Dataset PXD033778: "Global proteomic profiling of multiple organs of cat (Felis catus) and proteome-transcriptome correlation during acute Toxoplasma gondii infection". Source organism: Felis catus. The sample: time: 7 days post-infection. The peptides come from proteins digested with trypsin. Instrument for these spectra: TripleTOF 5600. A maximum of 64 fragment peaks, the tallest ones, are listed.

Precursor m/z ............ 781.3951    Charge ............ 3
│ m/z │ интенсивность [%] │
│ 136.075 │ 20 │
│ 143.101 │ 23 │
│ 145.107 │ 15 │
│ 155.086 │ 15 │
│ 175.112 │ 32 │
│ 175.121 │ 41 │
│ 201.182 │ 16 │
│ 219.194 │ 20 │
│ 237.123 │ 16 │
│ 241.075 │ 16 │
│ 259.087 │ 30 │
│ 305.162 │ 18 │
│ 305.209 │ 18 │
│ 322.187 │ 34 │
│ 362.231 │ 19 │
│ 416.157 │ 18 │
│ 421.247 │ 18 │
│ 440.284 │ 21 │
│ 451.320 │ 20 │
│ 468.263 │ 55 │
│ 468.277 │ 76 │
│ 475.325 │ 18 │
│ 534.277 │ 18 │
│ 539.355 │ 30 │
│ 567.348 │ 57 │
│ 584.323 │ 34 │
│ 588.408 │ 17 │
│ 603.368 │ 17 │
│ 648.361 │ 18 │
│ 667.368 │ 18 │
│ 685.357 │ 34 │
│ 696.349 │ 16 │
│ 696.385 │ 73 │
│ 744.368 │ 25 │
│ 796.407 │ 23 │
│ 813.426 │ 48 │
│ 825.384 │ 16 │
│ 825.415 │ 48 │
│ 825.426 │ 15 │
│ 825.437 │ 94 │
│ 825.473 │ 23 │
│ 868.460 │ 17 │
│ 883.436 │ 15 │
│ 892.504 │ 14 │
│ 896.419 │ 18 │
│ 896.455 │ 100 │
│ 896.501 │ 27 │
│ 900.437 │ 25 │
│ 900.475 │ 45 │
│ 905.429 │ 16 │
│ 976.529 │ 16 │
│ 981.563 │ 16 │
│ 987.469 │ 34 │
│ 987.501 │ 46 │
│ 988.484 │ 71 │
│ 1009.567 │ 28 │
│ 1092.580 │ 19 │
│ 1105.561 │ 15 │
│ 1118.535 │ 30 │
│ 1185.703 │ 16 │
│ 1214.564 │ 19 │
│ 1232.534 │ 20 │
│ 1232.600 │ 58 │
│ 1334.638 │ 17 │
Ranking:
- (+304.21)-YVEEALTNMSSQTYVFR | very high, 99%
Formula: C97[13C]7H160N25[15N]O33S | Precursor error: +2.9 ppm | Intensity explained: 46% | Bond coverage: 14 of 16 | From protein: Interferon induced protein with tetratricopeptide repeats 1 (IFIT1, A0ABI7WC01) | Species: Felis catus | Order not fixed by the main ion series: T7-N8, Y14-V15
Annotated peaks: immonium Y (136.075) | y1 (175.121) | y2-NH3 (305.162) | y2 (322.187) | a1 (440.284) | b1 (468.277) | a2 (539.355) | b2 (567.348) | y4 (584.323) | y5-H2O (667.368) | y5 (685.357) | b3 (696.385) | y6-NH3 (796.407) | y6 (813.426) | b4 (825.426) | y7-NH3 (883.436) | b5 (896.455) | y7 (900.475) | a6 (981.563) | y8 (987.501) | b6 (1009.567) | b7-H2O (1092.580) | y9 (1118.535) | y10-H2O (1214.564)